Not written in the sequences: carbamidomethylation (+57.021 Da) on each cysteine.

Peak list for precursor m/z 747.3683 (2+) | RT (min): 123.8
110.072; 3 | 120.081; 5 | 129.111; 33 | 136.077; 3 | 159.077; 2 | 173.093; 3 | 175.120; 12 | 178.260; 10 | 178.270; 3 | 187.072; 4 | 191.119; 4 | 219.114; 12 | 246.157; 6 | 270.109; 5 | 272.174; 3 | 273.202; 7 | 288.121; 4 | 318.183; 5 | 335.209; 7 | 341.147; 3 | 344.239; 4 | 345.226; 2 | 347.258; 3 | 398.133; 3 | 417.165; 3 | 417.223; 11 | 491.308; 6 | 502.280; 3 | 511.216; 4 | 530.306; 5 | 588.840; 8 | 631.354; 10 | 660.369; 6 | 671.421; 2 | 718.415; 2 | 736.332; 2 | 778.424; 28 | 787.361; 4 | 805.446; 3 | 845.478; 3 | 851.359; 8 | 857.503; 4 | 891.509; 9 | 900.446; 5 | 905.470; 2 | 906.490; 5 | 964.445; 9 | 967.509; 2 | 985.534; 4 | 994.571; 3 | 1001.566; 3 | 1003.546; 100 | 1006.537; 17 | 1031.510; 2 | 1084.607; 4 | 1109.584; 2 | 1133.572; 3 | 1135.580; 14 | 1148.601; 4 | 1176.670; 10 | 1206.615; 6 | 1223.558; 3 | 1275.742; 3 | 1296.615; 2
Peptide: GETAEDIFTIGNAR (99%)
PTMs: none | Calculated mass: 1492.7158 Da | Mass error: +4.2 ppm | Share of listed intensity explained: 31% | Bond coverage: 11 of 13 | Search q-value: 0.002 | Taxon: Rhizobium etli | Neutral mass: 1492.722 Da | Order not shown by the fragments: G1-E2, G11-N12
Annotation:
110.072; 3 <none> | 120.081; 5 <imm. F> | 129.111; 33 <none> | 136.077; 3 <none> | 159.077; 2 <a2> | 173.093; 3 <none> | 175.120; 12 <y1> | 178.260; 10 <none> | 178.270; 3 <none> | 187.072; 4 <b2> | 191.119; 4 <none> | 219.114; 12 <none> | 246.157; 6 <y2> | 270.109; 5 <b3-H2O> | 272.174; 3 <none> | 273.202; 7 <none> | 288.121; 4 <b3> | 318.183; 5 <none> | 335.209; 7 <none> | 341.147; 3 <b4-H2O> | 344.239; 4 <none> | 345.226; 2 <none> | 347.258; 3 <none> | 398.133; 3 <none> | 417.165; 3 <int(TAED)> | 417.223; 11 <y4> | 491.308; 6 <none> | 502.280; 3 <none> | 511.216; 4 <none> | 530.306; 5 <y5> | 588.840; 8 <none> | 631.354; 10 <y6> | 660.369; 6 <none> | 671.421; 2 <none> | 718.415; 2 <none> | 736.332; 2 <none> | 778.424; 28 <y7> | 787.361; 4 <none> | 805.446; 3 <none> | 845.478; 3 <none> | 851.359; 8 <none> | 857.503; 4 <none> | 891.509; 9 <y8> | 900.446; 5 <none> | 905.470; 2 <none> | 906.490; 5 <none> | 964.445; 9 <none> | 967.509; 2 <none> | 985.534; 4 <none> | 994.571; 3 <none> | 1001.566; 3 <none> | 1003.546; 100 <none> | 1006.537; 17 <y9> | 1031.510; 2 <none> | 1084.607; 4 <none> | 1109.584; 2 <none> | 1133.572; 3 <none> | 1135.580; 14 <y10> | 1148.601; 4 <none> | 1176.670; 10 <none> | 1206.615; 6 <y11> | 1223.558; 3 <none> | 1275.742; 3 <none> | 1296.615; 2 <none>

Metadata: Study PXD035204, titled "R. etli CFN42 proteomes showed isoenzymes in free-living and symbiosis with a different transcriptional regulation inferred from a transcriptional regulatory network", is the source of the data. The sample analysed here came from Rhizobium etli CFN 42. Conditions of this sample: strain: CFN42; material: bacteroids from root nodules; setting: symbiosis with Phaseolus vulgaris; time: 18 days post-inoculation. Protein digestion was performed with trypsin. Instrument: LTQ (fragmentation by HCD).